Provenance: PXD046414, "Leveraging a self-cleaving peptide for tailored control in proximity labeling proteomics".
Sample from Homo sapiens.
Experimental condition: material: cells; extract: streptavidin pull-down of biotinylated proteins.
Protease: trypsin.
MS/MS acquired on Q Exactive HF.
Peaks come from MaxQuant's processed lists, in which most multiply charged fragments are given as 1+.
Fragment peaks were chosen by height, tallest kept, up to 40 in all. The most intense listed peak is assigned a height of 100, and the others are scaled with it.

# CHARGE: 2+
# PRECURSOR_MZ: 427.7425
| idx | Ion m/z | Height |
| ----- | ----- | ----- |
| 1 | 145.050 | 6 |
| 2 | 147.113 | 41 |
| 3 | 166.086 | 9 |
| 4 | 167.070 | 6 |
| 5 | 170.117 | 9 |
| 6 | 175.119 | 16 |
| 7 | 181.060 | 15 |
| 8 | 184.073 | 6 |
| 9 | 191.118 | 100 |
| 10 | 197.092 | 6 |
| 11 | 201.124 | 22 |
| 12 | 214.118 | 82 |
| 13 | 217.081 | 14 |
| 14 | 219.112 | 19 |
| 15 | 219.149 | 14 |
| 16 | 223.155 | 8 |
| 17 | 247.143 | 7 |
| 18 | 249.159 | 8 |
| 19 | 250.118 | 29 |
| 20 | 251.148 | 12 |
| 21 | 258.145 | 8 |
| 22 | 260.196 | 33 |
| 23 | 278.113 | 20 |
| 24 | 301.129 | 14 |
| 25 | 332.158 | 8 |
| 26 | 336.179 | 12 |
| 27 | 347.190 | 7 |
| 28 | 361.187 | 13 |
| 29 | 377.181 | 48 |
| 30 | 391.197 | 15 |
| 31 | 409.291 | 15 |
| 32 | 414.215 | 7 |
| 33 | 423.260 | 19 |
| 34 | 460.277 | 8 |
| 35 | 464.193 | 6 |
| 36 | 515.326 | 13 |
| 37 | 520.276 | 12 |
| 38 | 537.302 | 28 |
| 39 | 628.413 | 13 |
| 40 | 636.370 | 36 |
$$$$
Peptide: AFVNYLK, 99%
Chemical formula: C42H63N9O10 | Precursor mass error: +0.8 ppm | Matched intensity: 48% | Bond coverage: 5 of 6 | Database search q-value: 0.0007 | Order not fixed by the main ion series: A1-F2
Peak identities:
m/z 147.113: y1
m/z 191.118: a2
m/z 219.112: b2
m/z 260.196: y2
m/z 361.187: int FVN
m/z 377.181: int VNY
m/z 391.197: int NYL
m/z 414.215: b4-H2O
m/z 423.260: y3
m/z 520.276: y4-NH3
m/z 537.302: y4
m/z 636.370: y5